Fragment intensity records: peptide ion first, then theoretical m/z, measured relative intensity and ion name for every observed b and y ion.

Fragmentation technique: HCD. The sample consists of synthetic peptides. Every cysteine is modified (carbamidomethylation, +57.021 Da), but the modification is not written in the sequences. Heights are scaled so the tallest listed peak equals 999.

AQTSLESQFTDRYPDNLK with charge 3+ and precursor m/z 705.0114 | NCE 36
147.1128|480 [y1]
200.1030|999 [b2]
260.1969|211 [y2]
301.1506|189 [b3]
374.2398|340 [y3]
388.1827|27 [b4]
453.2456|26 [y7(2+)]
489.2667|48 [y4]
586.3195|350 [y5]
634.8171|49 [y10(2+)]
698.8464|69 [y11(2+)]
742.3624|315 [y12(2+)]
749.3828|76 [y6]
806.8837|249 [y13(2+)]
863.4258|156 [y14(2+)]
905.4839|213 [y7]
906.9418|143 [y15(2+)]
957.4656|203 [y16(2+)]
1020.5109|99 [y8]
1121.5586|248 [y9]
1268.6270|330 [y10]
1396.6855|68 [y11]
1483.7175|256 [y12]
1612.7601|77 [y13]

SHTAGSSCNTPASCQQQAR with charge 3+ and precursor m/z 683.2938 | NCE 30
175.1190|66 [y1]
225.0982|248 [b2]
246.1561|41 [y2]
326.1459|72 [b3]
374.2146|88 [y3]
397.1830|44 [b4]
439.2009|32 [y7(2+)]
451.6747|37 [b9(2+)]
502.1985|182 [b10(2+)]
502.2732|79 [y4]
523.2458|563 [y9(2+)]
541.2365|45 [b6]
573.7697|46 [y10(2+)]
628.2686|46 [b7]
630.3318|116 [y5]
788.2992|63 [b8]
790.3624|92 [y6]
877.3945|306 [y7]
902.3421|193 [b9]
948.4316|161 [y8]
1003.3898|163 [b10]
1045.4844|999 [y9]
1171.4796|35 [b12]

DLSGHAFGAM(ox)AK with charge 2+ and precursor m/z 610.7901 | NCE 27
147.1128|126 [y1]
218.1499|137 [y2]
229.1183|211 [b2]
316.1503|69 [b3]
365.1853|68 [y3]
373.1718|18 [b4]
424.7078|384 [y8(2+)]
428.7010|21 [b9(2+)]
436.2224|41 [y4]
453.2185|328 [y9(2+)]
493.2439|250 [y5]
496.7346|999 [y10(2+)]
502.2187|69 [b10(2+)]
510.2307|350 [b5]
537.7373|12 [b11(2+)]
553.2766|517 [y11(2+)]
581.2678|363 [b6]
640.3123|480 [y6]
711.3494|593 [y7]
728.3362|144 [b7]
785.3577|49 [b8]
848.4083|128 [y8]
856.3948|133 [b9]
905.4298|144 [y9]
992.4619|248 [y10]
1003.4302|109 [b10]
1074.4673|100 [b11]

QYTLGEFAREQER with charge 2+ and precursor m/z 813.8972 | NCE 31
175.1190|999 [y1]
292.1292|399 [b2]
393.1768|323 [b3]
432.2201|315 [y3]
468.2383|591 [y7(2+)]
532.7596|73 [y8(2+)]
561.2627|370 [y4]
561.2703|370 [y9(2+)]
617.8124|148 [y10(2+)]
726.8413|101 [b12(2+)]
749.8679|190 [y12(2+)]
788.4009|83 [y6]
935.4694|226 [y7]
1064.5120|96 [y8]
1121.5334|120 [y9]
1195.5742|144 [b10]
1335.6652|121 [y11]
1452.6754|487 [b12]

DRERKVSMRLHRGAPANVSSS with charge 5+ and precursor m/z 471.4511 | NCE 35
106.0499|975 [y1]
193.0819|687 [y2]
272.1353|44 [b2]
279.1432|98 [b4(2+)]
280.1139|26 [y3]
343.1906|32 [b5(2+)]
386.8769|49 [b9(3+)]
401.1779|20 [b3]
436.2408|34 [b7(2+)]
451.2445|29 [y13(3+)]
470.2578|108 [b11(3+)]
522.2916|67 [b12(3+)]
541.2987|655 [b13(3+)]
564.9777|56 [b14(3+)]
598.3126|35 [y12(2+)]
621.0077|326 [b16(3+)]
659.0220|999 [b17(3+)]
676.3631|29 [y13(2+)]
692.0448|65 [b18(3+)]

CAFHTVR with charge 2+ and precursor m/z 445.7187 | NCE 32
175.1190|999 [y1]
232.0750|495 [b2]
256.6506|172 [y4(2+)]
375.2350|512 [y3]
512.2939|579 [y4]
659.3624|983 [y5]
730.3995|179 [y6]

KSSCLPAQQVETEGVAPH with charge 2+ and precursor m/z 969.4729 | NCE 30
156.0768|302 [y1]
216.1343|16 [b2]
253.1295|999 [y2]
303.1663|19 [b3]
324.1666|262 [y3]
423.2350|20 [y4]
463.1969|37 [b4]
480.2565|91 [y5]
500.7477|5 [b9(2+)]
550.2819|10 [b10(2+)]
576.2810|303 [b5]
609.2991|39 [y6]
665.3270|13 [b12(2+)]
673.3338|28 [b6]
681.8361|53 [y13(2+)]
710.3468|65 [y7]
729.8483|8 [b13(2+)]
738.3781|14 [y14(2+)]
744.3709|55 [b7]
758.3590|51 [b14(2+)]
807.8932|13 [b15(2+)]
839.3893|75 [y8]
843.4118|16 [b16(2+)]
861.9094|5 [y16(2+)]
872.4294|57 [b8]
891.9382|11 [b17(2+)]
905.4254|12 [y17(2+)]
938.4578|56 [y9]
1000.4880|52 [b9]
1066.5164|37 [y10]
1099.5564|61 [b10]
1194.5750|21 [y11]
1228.5990|47 [b11]
1265.6121|17 [y12]
1329.6467|9 [b12]
1362.6648|174 [y13]
1458.6893|9 [b13]
1475.7489|6 [y14]

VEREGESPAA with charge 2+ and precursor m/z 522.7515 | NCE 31
161.0921|44 [y2]
229.1183|28 [b2]
258.1448|429 [y3]
345.1768|55 [y4]
394.1827|72 [b7(2+)]
442.7090|218 [b8(2+)]
478.2276|45 [b9(2+)]
571.2834|33 [b5]
700.3260|225 [b6]
787.3581|999 [b7]
816.3846|39 [y8]
945.4272|44 [y9]
955.4479|100 [b9]

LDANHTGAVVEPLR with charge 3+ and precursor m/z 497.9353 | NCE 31
175.1190|317 [y1]
193.1315|87 [y3(2+)]
229.1183|334 [b2]
300.1554|28 [b3]
307.1870|25 [y5(2+)]
385.2558|999 [y3]
390.6854|43 [b8(2+)]
440.2196|53 [b9(2+)]
514.2984|669 [y4]
539.8038|87 [y10(2+)]
551.2573|41 [b5]
596.8253|46 [y11(2+)]
613.3668|794 [y5]
632.3439|180 [y12(2+)]
652.3049|76 [b6]
689.8573|509 [y13(2+)]
712.4352|110 [y6]
780.3635|496 [b8]
840.4938|206 [y8]
879.4319|371 [b9]
941.5414|130 [y9]